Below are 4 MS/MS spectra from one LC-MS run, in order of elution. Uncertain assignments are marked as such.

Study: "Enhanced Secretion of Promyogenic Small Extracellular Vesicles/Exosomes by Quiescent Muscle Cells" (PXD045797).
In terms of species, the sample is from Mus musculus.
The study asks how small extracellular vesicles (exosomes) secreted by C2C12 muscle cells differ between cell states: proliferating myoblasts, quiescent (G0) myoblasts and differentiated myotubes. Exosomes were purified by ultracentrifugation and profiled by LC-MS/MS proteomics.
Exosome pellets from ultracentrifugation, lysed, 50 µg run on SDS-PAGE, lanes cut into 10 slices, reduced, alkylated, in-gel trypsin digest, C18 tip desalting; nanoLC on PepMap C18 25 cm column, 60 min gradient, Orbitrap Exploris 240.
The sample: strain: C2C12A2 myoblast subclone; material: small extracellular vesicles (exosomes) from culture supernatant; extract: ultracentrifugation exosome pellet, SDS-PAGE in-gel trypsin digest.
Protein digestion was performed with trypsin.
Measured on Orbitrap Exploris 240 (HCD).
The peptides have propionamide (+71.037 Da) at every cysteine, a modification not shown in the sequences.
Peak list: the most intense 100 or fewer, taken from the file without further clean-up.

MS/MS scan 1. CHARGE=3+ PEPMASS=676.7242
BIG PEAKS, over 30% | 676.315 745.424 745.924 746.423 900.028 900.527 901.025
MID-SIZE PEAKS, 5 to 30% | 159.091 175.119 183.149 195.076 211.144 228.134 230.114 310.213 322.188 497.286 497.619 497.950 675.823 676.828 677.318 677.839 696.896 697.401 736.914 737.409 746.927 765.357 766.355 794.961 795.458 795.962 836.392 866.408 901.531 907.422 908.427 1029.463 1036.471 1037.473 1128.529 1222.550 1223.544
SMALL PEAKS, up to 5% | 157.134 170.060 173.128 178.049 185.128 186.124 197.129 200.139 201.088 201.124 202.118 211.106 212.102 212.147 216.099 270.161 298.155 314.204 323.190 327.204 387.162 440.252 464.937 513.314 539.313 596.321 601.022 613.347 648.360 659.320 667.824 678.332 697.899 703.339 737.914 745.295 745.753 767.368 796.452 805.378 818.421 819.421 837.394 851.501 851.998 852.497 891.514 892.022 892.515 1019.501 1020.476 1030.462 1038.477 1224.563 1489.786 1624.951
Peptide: TQPLVPPAAMKPQRPLQR
Est. probability: 90%
Protein's organism: Mus musculus
Residues the ladder does not order: T1-Q2, P7-R14, P15-Q17
Fragment assignments: 175.119 -> y(1); 183.149 -> int(PL-CO); 197.129 -> int(VP); 202.118 -> a(2); 211.144 -> int(PL); 212.102 -> b(2)-H2O; 212.147 -> int(PL) 13C; 230.114 -> b(2); 310.213 -> int(PLV); 440.252 -> b(4); 513.314 -> y(4); 539.313 -> b(5); 596.321 -> int(PPAAMK); 696.896 -> y(12) 2+; 697.401 -> y(12) 2+ 13C; 697.899 -> y(12) 2+ 13C2; 736.914 -> y(13)-NH3 2+; 737.409 -> y(13)-NH3 2+ 13C; 737.914 -> y(13)-NH3 2+ 13C2; 745.424 -> y(13) 2+; 745.924 -> y(13) 2+ 13C; 746.423 -> y(13) 2+ 13C2; 746.927 -> y(13) 2+ 13C3; 794.961 -> y(14) 2+; 795.458 -> y(14) 2+ 13C; 795.962 -> y(14) 2+ 13C2; 851.501 -> y(15) 2+; 851.998 -> y(15) 2+ 13C; 852.497 -> y(15) 2+ 13C2; 891.514 -> y(16)-NH3 2+; 892.022 -> y(16)-NH3 2+ 13C; 900.028 -> y(16) 2+; 900.527 -> y(16) 2+ 13C; 901.025 -> y(16) 2+ 13C2; 901.531 -> y(16) 2+ 13C3

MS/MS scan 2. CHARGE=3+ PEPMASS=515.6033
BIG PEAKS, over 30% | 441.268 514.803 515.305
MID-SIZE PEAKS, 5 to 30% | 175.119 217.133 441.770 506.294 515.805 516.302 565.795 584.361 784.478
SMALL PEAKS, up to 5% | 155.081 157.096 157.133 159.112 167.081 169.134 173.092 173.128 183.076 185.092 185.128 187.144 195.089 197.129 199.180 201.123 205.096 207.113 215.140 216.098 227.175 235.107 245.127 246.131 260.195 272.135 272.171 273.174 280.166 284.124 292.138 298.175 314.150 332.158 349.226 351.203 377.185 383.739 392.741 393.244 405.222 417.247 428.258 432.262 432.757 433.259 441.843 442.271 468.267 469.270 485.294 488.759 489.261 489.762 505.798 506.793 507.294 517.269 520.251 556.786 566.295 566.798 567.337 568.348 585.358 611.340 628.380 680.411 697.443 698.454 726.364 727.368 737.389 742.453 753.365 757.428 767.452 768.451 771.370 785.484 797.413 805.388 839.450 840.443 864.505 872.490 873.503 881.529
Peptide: unknown

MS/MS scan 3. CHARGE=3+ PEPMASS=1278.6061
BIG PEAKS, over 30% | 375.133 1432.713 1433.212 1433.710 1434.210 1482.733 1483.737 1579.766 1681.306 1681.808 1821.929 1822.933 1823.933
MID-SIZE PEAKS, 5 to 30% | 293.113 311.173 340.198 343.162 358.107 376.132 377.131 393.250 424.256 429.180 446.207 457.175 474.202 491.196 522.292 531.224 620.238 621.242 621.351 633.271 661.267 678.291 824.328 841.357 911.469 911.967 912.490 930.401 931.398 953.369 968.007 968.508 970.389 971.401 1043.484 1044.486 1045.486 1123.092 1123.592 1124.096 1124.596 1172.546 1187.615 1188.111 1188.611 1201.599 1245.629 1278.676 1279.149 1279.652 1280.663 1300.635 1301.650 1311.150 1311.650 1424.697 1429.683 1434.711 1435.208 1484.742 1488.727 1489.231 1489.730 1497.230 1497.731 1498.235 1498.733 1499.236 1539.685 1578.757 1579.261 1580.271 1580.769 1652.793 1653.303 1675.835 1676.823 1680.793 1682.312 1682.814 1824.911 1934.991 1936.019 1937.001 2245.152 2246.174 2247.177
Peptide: MNEVGFYEPFMDEPNVIPNKPYTEEELVEFVK
Est. probability: 98%
Protein's organism: Mus musculus
Residues the ladder does not order: M1-E3, P9-D12, P14-V16, P18-K20, P21-L27, F30-K32
Fragment assignments: 293.113 -> int(YE); 311.173 -> int(PNV); 340.198 -> int(PNK); 343.162 -> int(NEV); 358.107 -> b(3)-NH3; 375.133 -> b(3); 393.250 -> y(3); 424.256 -> int(PNVI); 446.207 -> a(4); 457.175 -> b(4)-NH3; 474.202 -> b(4); 491.196 -> int(PFMD); 522.292 -> y(4); 531.224 -> b(5); 620.238 -> int(PFMDE); 621.242 -> int(PFMDE) 13C; 621.351 -> y(5); 661.267 -> b(6)-NH3; 678.291 -> b(6); 824.328 -> b(7)-NH3; 841.357 -> b(7); 911.469 -> y(15) 2+; 911.967 -> y(15) 2+ 13C; 953.369 -> b(8)-NH3; 968.007 -> y(16) 2+; 968.508 -> y(16) 2+ 13C; 970.389 -> b(8); 971.401 -> b(8) 13C; 1123.092 -> y(19) 2+; 1123.592 -> y(19) 2+ 13C; 1124.096 -> y(19) 2+ 13C2; 1124.596 -> y(19) 2+ 13C3; 1187.615 -> y(20) 2+; 1188.111 -> y(20) 2+ 13C; 1188.611 -> y(20) 2+ 13C2; 1432.713 -> y(24) 2+; 1433.212 -> y(24) 2+ 13C; 1433.710 -> y(24) 2+ 13C2; 1434.210 -> y(24) 2+ 13C3; 1482.733 -> y(12); 1483.737 -> y(12) 13C; 1484.742 -> y(12) 13C2; 1488.727 -> y(25)-NH3 2+; 1489.231 -> y(25)-NH3 2+ 13C; 1489.730 -> y(25)-NH3 2+ 13C2; 1497.230 -> y(25) 2+; 1497.731 -> y(25) 2+ 13C; 1498.235 -> y(25) 2+ 13C2; 1498.733 -> y(25) 2+ 13C3; 1578.757 -> y(26) 2+; 1579.261 -> y(26) 2+ 13C; 1579.766 -> y(26) 2+ 13C2; 1580.271 -> y(26) 2+ 13C3; 1680.793 -> y(28) 2+; 1681.306 -> y(28) 2+ 13C; 1681.808 -> y(28) 2+ 13C2; 1682.312 -> y(28) 2+ 13C3; 1821.929 -> y(15); 1822.933 -> y(15) 13C; 1823.933 -> y(15) 13C2; 1934.991 -> y(16); 2245.152 -> y(19); 2246.174 -> y(19) 13C; 2247.177 -> y(19) 13C2

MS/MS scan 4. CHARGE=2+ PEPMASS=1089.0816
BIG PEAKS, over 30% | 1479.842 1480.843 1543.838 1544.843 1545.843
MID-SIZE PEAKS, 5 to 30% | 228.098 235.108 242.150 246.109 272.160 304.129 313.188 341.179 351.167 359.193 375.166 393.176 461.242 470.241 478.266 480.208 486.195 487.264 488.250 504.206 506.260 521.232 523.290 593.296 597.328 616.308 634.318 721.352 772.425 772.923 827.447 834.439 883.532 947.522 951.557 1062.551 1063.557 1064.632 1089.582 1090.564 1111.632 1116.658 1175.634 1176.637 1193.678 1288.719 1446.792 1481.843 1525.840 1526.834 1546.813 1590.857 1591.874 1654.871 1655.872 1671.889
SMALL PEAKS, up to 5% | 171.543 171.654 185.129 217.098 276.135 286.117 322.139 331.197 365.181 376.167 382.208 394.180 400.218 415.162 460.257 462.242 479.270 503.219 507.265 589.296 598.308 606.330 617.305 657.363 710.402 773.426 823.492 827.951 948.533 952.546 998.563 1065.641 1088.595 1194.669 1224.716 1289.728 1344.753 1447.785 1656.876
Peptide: FSSALQPGTLLDLLQIEGM(ox)K
Est. probability: 99%
Protein's organism: Mus musculus
Residues the ladder does not order: F1-S2, G8-T9, G18-K20
Fragment assignments: 185.129 -> int(AL); 217.098 -> b(2)-H2O; 228.098 -> int(SSA-H2O); 235.108 -> b(2); 242.150 -> int(LQ); 246.109 -> int(SSA); 272.160 -> int(SAL); 276.135 -> y(2)-H2O; 304.129 -> b(3)-H2O; 313.188 -> int(ALQ); 322.139 -> b(3); 351.167 -> y(3); 359.193 -> int(SSAL); 365.181 -> a(4); 375.166 -> b(4)-H2O; 376.167 -> b(4)-H2O 13C; 393.176 -> b(4); 394.180 -> b(4) 13C; 400.218 -> int(SALQ); 478.266 -> a(5); 479.270 -> a(5) 13C; 480.208 -> y(4); 488.250 -> b(5)-H2O; 506.260 -> b(5); 507.265 -> b(5) 13C; 593.296 -> y(5); 597.328 -> int(PGTLLD); 616.308 -> b(6)-H2O; 634.318 -> b(6); 721.352 -> y(6); 772.425 -> y(14) 2+; 772.923 -> y(14) 2+ 13C; 773.426 -> y(14) 2+ 13C2; 827.447 -> y(15)-H2O 2+; 827.951 -> y(15)-H2O 2+ 13C; 834.439 -> y(7); 947.522 -> y(8); 948.533 -> y(8) 13C; 1062.551 -> y(9); 1063.557 -> y(9) 13C; 1111.632 -> y(10)-CH4SO; 1175.634 -> y(10); 1176.637 -> y(10) 13C; 1224.716 -> y(11)-CH4SO; 1288.719 -> y(11); 1289.728 -> y(11) 13C; 1446.792 -> y(13); 1447.785 -> y(13) 13C; 1479.842 -> y(14)-CH4SO; 1480.843 -> y(14)-CH4SO 13C; 1481.843 -> y(14)-CH4SO 13C2; 1525.840 -> y(14)-H2O; 1526.834 -> y(14)-H2O 13C; 1543.838 -> y(14); 1544.843 -> y(14) 13C; 1545.843 -> y(14) 13C2; 1654.871 -> y(15)-NH3; 1655.872 -> y(15)-NH3 13C; 1656.876 -> y(15)-NH3 13C2; 1671.889 -> y(15)